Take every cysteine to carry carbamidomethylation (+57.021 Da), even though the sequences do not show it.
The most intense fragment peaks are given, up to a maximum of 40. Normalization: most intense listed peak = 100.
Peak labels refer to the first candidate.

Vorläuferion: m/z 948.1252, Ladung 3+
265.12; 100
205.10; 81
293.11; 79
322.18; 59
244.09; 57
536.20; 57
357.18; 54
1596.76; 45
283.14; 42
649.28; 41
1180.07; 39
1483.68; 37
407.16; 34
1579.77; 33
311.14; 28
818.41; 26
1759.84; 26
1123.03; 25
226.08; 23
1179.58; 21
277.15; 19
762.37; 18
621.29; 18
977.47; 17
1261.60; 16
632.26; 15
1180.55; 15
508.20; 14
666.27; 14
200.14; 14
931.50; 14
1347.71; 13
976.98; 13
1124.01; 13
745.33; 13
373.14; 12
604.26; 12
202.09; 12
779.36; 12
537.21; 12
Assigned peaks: 322.18 (y3 +FGV) | 293.11 (b2 +YE) | 407.16 (b3 +N) | 536.20 (b4 +E) | 649.28 (b5 +I) | 762.37 (b6 +L) | 1579.77 (b13) | 976.98 (b16++ +PFE) | 1123.03 (b18++ +YE) | 1179.58 (b19++ +L) | 818.41 (y13-H2O++) | 632.26 (b5-NH3) | 745.33 (b6-NH3) | 265.12 (a2) | 508.20 (a4) | 621.29 (a5) | 205.10 (int(FG)) | 226.08 (int(EN-H2O)) | 244.09 (int(EN)) | 277.15 (int(LY)) | 283.14 (int(YF-CO)) | 311.14 (int(YF)) | 357.18 (int(NEI)) | 373.14 (int(ENE)) | 779.36 (int(PFEYEL))
Top hit: YENEILPMAQRPHPFEYELYFGV 90%
Modifications: none | Formula: C134H188N30O37S | Theoretical neutral mass: 2841.3472 Da | Precursor mass error: +2.3 ppm | Cleavages seen: 10 of 22 | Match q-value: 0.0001 | Observed mass: 2841.354 Da

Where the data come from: The biological source of the sample is Microbacterium sp. Digestion of the proteins employed trypsin. Measured on Q Exactive HF.